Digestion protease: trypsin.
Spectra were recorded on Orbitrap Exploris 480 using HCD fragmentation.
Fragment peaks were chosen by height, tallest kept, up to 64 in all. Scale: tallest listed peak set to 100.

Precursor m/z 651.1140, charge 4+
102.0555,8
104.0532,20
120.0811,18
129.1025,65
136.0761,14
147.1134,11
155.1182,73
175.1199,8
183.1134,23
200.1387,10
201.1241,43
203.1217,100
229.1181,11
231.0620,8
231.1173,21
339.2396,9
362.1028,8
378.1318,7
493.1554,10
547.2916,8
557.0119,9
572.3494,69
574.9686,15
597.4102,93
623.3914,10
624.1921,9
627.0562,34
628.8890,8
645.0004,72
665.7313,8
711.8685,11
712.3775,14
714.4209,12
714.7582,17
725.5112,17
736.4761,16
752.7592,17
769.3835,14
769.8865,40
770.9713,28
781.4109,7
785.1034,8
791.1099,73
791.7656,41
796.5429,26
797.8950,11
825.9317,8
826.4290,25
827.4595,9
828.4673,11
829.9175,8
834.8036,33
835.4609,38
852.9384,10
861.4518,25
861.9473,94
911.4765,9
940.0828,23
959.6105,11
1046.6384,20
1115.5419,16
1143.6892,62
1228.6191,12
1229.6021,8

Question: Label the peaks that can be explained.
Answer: 175.1199 -> y1+ +R, 597.4102 -> y5+, 725.5112 -> y6+ +K, 796.5429 -> y7+ +A, 959.6105 -> y8+ +Y, 1046.6384 -> y9+ +S, 1143.6892 -> y10+ +P, 572.3494 -> y10++, 628.8890 -> y11++ +L, 770.9713 -> y14++ +GLN, 557.0119 -> y15+++ +K, 940.0828 -> y17++ +PL, 627.0562 -> y17+++, 714.4209 -> y19+++ +FD, 752.7592 -> y20+++ +D, 791.1099 -> y21+++ +D, 231.1173 -> b2+ +VM, 769.3835 -> b14-H2O++, 769.8865 -> b14-NH3++, 203.1217 -> a2+, 200.1387 -> internal-AK, 231.0620 -> internal-DD, 339.2396 -> internal-PLK, 362.1028 -> internal-MDD, 378.1318 -> internal-DDF, 493.1554 -> internal-DDFD, 547.2916 -> internal-PSYAK, 623.3914 -> internal-PLKGLN, 104.0532 -> Imm-M, 120.0811 -> Imm-F, 136.0761 -> Imm-Y, 714.7582 -> y19+++ iso1

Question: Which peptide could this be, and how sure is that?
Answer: VMDDFDPLKGLNLPSYAKPIVLR
Posterior probability: 0.99

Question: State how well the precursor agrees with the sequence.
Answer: Theory gives m/z 651.1082; the error is then +8.9 ppm.

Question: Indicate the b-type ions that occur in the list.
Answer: b2.